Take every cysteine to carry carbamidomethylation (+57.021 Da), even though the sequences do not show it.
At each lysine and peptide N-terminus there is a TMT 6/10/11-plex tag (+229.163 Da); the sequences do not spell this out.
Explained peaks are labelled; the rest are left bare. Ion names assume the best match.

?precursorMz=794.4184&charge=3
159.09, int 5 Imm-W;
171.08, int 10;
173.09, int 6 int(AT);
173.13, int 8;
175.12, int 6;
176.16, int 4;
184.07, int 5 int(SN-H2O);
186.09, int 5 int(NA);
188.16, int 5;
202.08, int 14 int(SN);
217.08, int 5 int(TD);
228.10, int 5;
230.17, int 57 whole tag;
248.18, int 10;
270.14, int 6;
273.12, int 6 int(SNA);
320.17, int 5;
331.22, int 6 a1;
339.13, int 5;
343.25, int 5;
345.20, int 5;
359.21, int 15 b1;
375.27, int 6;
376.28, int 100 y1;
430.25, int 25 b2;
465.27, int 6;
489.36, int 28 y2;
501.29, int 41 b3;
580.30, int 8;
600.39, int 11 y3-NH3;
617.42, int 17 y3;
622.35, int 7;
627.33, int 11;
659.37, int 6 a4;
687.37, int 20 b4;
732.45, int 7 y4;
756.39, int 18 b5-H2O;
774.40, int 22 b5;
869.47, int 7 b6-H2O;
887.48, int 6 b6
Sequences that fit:
#1 EAAWSISNATSGGSTDQIK | very high
Monoisotopic mass: 2380.2276 Da; Precursor error: +2.4 ppm; Share of listed intensity explained: 79%; Backbone bonds with an ion: 10 of 18; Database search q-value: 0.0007; Neutral mass: 2380.233 Da; Stretches of unproven order: S7-T15

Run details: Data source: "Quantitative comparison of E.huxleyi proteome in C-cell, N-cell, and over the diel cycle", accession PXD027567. The biological source of the sample is Emiliania huxleyi. The sample was digested using trypsin. The mass spectrometer used was Q Exactive HF, with HCD as the fragmentation method.